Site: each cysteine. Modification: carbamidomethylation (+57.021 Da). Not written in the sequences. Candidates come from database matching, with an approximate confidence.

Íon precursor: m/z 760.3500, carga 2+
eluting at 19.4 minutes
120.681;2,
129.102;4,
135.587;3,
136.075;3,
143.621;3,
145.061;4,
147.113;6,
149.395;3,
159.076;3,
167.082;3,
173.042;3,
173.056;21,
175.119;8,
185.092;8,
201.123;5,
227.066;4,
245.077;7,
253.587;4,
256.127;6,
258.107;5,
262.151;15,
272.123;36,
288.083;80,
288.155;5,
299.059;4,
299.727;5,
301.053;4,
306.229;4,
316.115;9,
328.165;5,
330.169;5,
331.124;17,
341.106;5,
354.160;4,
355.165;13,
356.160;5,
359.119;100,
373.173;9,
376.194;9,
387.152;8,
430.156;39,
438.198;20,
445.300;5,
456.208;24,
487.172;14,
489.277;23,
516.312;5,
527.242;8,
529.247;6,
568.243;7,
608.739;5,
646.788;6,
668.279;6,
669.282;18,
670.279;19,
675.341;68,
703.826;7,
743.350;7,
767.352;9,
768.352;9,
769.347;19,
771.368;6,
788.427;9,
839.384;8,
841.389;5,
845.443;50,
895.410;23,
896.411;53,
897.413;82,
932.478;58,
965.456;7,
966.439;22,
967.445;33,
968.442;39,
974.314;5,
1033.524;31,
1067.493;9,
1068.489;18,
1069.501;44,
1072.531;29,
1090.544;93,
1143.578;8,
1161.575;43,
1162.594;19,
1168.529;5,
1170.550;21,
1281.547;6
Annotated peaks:
175.12: y1+ +R
262.15: y2+ +S
376.19: y3+ +N
489.28: y4+ +L
675.34: y6+ +GE
788.43: y7+ +L
845.44: y8+ +G
932.48: y9+ +S
1033.52: y10+ +T
1090.54: y11+ +G
1161.58: y12+ +A
173.06: b1+ +(carb)-E
288.08: b2+ +D
359.12: b3+ +A
430.16: b4+ +A
487.17: b5+ +G
1072.53: y11-H2O+
1143.58: y12-H2O+
341.11: b3-H2O+
145.06: a1+
331.12: a3+
159.08: int. GT
258.11: int. DAA
Best match: (carb)-EDAAGTSGLGELNSR - 0.99
Modifications: carbamylation on the N-terminus
Chemical formula: C59H98N20O27
Mass error: -3.7 ppm
Matched intensity: 49%
Observed mass: 1518.685 Da
Order not fixed by the main ion series: G10-E11

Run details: Material from Homo sapiens was analysed. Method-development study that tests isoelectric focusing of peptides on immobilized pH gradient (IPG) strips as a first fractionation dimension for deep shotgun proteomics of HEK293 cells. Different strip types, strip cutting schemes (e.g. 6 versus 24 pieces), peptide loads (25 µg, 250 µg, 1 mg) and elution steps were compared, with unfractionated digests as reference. The sample: run type: fraction series; strain: HEK293; material: cells; fraction: 02. Proteolysis was carried out with trypsin. Tandem mass spectra were obtained by HCD.